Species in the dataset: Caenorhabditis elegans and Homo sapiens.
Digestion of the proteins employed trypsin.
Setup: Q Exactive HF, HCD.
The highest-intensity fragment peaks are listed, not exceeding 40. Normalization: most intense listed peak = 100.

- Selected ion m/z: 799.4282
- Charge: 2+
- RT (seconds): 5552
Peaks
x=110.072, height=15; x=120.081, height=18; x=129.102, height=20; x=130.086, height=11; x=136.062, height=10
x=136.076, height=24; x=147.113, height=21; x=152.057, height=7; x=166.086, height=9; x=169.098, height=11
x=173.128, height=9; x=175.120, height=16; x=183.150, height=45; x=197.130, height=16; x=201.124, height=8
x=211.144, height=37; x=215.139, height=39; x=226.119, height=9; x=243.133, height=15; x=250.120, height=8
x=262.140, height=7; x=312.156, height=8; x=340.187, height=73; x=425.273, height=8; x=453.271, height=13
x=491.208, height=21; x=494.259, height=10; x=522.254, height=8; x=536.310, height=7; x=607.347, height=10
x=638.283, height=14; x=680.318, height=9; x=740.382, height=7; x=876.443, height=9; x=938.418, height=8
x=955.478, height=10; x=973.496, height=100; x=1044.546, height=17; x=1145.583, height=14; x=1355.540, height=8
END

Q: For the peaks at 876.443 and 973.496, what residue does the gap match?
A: Gap 97.053: proline (P), residue mass 97.053.

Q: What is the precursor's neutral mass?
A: 1596.842 Da, obtained as 2 × (m/z − 1.00728).

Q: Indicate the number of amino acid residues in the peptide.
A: Length: 16 residues.

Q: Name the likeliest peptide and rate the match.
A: PLEITAPPVSASNSSK
Certainty: secure

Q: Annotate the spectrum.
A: y(1)-H2O (129.102) | y(1)-NH3 (130.086) | y(1) (147.113) | internal AP (169.098) | a(2) (183.150) | internal PV (197.130) | b(2) (211.144) | internal IT (215.139) | internal LE (243.133) | b(3) (340.187) | b(4) (453.271) | y(5) (522.254) | b(5)-H2O (536.310) | b(6)-H2O (607.347) | y(7) (680.318) | y(9) (876.443) | y(10)-H2O (955.478) | y(10) (973.496) | y(12) (1145.583)